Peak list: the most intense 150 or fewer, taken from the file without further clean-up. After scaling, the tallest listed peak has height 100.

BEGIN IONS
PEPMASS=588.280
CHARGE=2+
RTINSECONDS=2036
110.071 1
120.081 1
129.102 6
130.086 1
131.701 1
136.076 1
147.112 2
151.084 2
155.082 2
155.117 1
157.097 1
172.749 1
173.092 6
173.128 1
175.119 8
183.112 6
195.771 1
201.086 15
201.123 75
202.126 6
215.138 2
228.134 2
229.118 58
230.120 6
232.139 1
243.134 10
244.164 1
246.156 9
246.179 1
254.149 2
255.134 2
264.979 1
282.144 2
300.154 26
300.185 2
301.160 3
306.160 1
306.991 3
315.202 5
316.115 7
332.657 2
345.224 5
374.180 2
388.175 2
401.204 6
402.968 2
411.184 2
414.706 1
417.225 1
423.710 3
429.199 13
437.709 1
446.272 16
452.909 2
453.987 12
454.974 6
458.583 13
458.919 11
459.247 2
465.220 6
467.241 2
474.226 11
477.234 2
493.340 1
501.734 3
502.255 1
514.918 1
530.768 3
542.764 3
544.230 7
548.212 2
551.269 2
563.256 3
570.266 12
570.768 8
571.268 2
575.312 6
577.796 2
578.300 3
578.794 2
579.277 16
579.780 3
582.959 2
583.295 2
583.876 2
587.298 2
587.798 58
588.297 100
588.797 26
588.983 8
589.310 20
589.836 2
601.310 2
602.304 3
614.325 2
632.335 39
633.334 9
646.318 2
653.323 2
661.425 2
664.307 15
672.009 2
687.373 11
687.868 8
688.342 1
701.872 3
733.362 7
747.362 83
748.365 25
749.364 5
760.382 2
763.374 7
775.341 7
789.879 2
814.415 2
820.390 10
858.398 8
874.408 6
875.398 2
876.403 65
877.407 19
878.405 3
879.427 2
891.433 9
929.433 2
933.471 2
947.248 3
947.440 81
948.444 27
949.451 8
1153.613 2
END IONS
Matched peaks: 175.12 [y_1 +R], 246.16 [y_2 +A], 345.22 [y_3 +V], 446.27 [y_4 +T], 575.31 [y_5 +E], 632.34 [y_6 +G], 747.36 [y_7 +D], 374.18 [y_7 2+], 876.40 [y_8 +E], 947.44 [y_9 +A], 474.23 [y_9 2+], 530.77 [y_10 2+ +L], 229.12 [b_2 +N(deam)L], 300.15 [b_3 +A], 429.20 [b_4 +E], 614.33 [y_6-H2O], 858.40 [y_8-H2O], 929.43 [y_9-H2O], 465.22 [y_9-H2O 2+], 282.14 [b_3-H2O], 411.18 [b_4-H2O], 201.12 [a_2], 401.20 [a_4], 579.28 [precursor-H2O 2+], 173.09 [internal-AE-CO], 201.09 [internal-AE], 316.12 [internal-AED], 202.13 [a_2 isotope], 230.12 [b_2 isotope], 301.16 [b_3 isotope], 579.78 [precursor-H2O 2+ isotope], 633.33 [y_6 isotope], 748.37 [y_7 isotope], 749.36 [y_7 2nd isotope], 877.41 [y_8 isotope], 878.41 [y_8 2nd isotope], 948.44 [y_9 isotope], 949.45 [y_9 2nd isotope]
Sequence: N(deam)LAEDGETVAR
Probability: 99%
Lower-ranked matches: nothing close
Modified residues: deamidation on N1
Molecular formula: C47H78N14O21
Protein: RCC1 domain-containing protein 1 (RCCD1, A6NED2)
Position in protein: 248-258
Measured neutral mass: 1174.545 Da
Stretches of unproven order: none

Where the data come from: The biological source of the sample is Homo sapiens. Protease for the digest: trypsin. Fragmentation was done with HCD.